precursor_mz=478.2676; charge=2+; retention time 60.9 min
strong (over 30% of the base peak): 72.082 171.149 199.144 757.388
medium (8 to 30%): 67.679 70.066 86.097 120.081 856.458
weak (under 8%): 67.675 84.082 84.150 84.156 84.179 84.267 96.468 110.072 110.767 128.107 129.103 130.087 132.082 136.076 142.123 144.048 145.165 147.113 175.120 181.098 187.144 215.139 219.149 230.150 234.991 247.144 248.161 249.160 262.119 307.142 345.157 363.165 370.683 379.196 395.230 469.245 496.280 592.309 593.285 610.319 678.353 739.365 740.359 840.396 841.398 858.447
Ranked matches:
  VVFNTFTK [near certain, 99%]
PTMs: none
Calculated mass: 954.5175 Da
Share of listed intensity explained: 79%
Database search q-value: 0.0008
Species: Pristionchus pacificus
Precursor neutral mass: 954.521 Da
Order not shown by the fragments: none
Peak assignments: 147.113 -> y1, 248.161 -> y2, 395.230 -> y3, 496.280 -> y4, 610.319 -> y5, 757.388 -> y6, 379.196 -> y6^2+, 856.458 -> y7, 199.144 -> b2, 129.103 -> y1-H2O, 130.087 -> y1-NH3, 230.150 -> y2-H2O, 592.309 -> y5-H2O, 740.359 -> y6-NH3, 370.683 -> y6-NH3^2+, 171.149 -> a2, 219.149 -> int. VF-CO, 247.144 -> int. VF, 262.119 -> int. FN, 345.157 -> int. FNT-H2O, 363.165 -> int. FNT, 72.082 -> Imm-V, 84.082 -> Imm-K-NH3, 120.081 -> Imm-F

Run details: Species listed for the study: Caenorhabditis briggsae and Pristionchus pacificus. The sample: material: whole animals (gravid adults); genotype: wild type; treatment: IgG control (rabbit IgG); time: adult; extract: immunoprecipitation. Protease used: trypsin. Acquisition details: instrument Q Exactive Plus, fragmentation HCD.